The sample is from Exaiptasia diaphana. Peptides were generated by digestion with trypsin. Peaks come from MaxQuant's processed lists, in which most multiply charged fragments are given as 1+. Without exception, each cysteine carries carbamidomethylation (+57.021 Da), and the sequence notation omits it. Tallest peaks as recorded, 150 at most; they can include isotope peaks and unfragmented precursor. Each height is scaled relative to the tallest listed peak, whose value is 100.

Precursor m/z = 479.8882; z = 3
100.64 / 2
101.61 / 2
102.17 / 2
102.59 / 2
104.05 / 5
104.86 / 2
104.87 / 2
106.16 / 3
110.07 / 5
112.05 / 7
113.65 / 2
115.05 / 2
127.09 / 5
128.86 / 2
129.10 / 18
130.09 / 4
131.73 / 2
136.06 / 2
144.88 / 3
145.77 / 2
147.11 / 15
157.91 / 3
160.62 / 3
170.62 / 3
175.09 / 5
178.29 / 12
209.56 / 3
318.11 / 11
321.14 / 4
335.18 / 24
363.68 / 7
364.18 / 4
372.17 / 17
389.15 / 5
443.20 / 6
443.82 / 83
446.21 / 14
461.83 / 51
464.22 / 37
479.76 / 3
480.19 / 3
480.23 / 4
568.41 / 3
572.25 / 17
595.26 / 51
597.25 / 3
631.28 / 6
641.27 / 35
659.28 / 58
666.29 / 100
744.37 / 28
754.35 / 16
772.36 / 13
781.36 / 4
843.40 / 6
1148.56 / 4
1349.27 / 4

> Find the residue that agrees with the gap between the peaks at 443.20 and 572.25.
The match is glutamate (E): gap 129.05, residue mass 129.04.

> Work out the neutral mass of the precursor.
1436.643 Da, where the mass equals 3 times (m/z − 1.00728).

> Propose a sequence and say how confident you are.
AYHAESIAMEGMK
Estimated confidence: almost certain

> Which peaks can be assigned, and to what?
m/z 666.29: y6
m/z 659.28: b6
m/z 595.26: y5
m/z 464.22: y4
m/z 641.27: b6-H2O
m/z 744.37: a7
m/z 335.18: y3
m/z 129.10: y1-H2O
m/z 372.17: b3
m/z 572.25: b5
m/z 754.35: b7-H2O
m/z 147.11: y1
m/z 446.21: y4-H2O
m/z 772.36: b7
m/z 318.11: int(MEG)
m/z 843.40: b8
m/z 631.28: a6
m/z 443.20: b4
m/z 104.05: imm M
m/z 110.07: imm H
m/z 389.15: int(AMEG)
m/z 321.14: b6-H2O 2+
m/z 130.09: y1-NH3

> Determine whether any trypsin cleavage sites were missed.
No, none.

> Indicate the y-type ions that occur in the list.
y1, y3, y4, y5 and y6.